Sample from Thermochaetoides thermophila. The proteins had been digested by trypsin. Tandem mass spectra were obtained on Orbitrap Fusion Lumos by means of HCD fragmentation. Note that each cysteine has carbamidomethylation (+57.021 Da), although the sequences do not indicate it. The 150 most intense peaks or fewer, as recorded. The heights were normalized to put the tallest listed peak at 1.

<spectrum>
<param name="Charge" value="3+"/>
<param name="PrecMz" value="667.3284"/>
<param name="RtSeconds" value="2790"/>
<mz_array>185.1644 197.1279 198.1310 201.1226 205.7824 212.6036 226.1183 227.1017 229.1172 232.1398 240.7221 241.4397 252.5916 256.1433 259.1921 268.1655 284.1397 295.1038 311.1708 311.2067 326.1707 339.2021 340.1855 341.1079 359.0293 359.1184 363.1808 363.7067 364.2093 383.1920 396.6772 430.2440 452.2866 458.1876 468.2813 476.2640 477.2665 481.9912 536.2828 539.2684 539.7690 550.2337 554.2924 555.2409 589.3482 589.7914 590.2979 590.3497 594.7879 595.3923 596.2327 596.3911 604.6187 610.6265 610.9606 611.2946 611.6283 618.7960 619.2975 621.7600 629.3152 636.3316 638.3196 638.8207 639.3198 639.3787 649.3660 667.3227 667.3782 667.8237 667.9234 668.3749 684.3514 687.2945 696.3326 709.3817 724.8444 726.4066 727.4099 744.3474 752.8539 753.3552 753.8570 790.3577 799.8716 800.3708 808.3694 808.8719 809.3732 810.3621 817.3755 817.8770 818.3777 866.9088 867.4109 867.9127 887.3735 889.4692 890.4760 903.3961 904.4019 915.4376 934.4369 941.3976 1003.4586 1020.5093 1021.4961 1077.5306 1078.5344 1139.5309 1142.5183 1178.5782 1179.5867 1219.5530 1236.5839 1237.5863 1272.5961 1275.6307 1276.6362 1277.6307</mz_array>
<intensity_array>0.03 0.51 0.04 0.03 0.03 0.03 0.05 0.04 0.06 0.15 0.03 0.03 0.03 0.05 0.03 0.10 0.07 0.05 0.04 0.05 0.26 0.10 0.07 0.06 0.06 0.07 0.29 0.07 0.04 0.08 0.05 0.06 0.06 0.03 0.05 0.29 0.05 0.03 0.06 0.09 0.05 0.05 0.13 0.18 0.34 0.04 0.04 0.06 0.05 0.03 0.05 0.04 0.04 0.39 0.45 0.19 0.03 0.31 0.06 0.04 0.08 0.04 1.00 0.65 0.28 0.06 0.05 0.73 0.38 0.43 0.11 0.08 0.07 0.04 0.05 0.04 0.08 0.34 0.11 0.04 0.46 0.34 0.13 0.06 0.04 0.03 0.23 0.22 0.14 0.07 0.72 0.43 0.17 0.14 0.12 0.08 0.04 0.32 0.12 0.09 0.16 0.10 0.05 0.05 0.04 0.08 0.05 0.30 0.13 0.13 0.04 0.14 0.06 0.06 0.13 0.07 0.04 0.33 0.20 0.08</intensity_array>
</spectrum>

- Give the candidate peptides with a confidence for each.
  GLPVEGGDPTGMYHLIMGR
Match confidence: 99%

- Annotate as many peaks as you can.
  638.3196: y11^2
667.3227: prec^3
817.3755: y15^2
638.8207: y11^2+i
197.1279: internal-PV
752.8539: y14^2
610.9606: y17^3+i
817.8770: y15^2+i
610.6265: y17^3
753.3552: y14^2+i
726.4066: y6
589.3482: y5
1275.6307: y11
889.4692: y7
1077.5306: y9
476.2640: y4
363.1808: y3
639.3198: y11^2+2i
326.1707: internal-PVE
808.3694: y15-18^2
808.8719: y15-18^2+i
1276.6362: y11+i
611.2946: y17^3+2i
555.2409: internal-PVEGGD
818.3777: y15^2+2i
232.1398: y2
809.3732: y15-18^2+2i
1178.5782: y10
866.9088: y16^2
1078.5344: y9+i
753.8570: y14^2+2i
867.4109: y16^2+i
890.4760: y7+i
727.4099: y6+i
915.4376: y17^2
268.1655: b3
539.2684: y9^2
867.9127: y16^2+2i
1020.5093: y8
629.3152: y11-18^2
1277.6307: y11+2i
383.1920: internal-PVEG
359.1184: internal-EGGD
363.7067: y6^2
1179.5867: y10+i
590.3497: y5+i
229.1172: internal-VE
477.2665: y4+i
539.7690: y9^2+i
550.2337: internal-PTGMY
589.7914: y10^2
744.3474: y14-17^2
709.3817: y6-17
198.1310: internal-PV+i
687.2945: internal-PTGMYH
590.2979: y10^2+i
364.2093: y6^2+i
611.6283: y17^3+3i
201.1226: internal-VE-28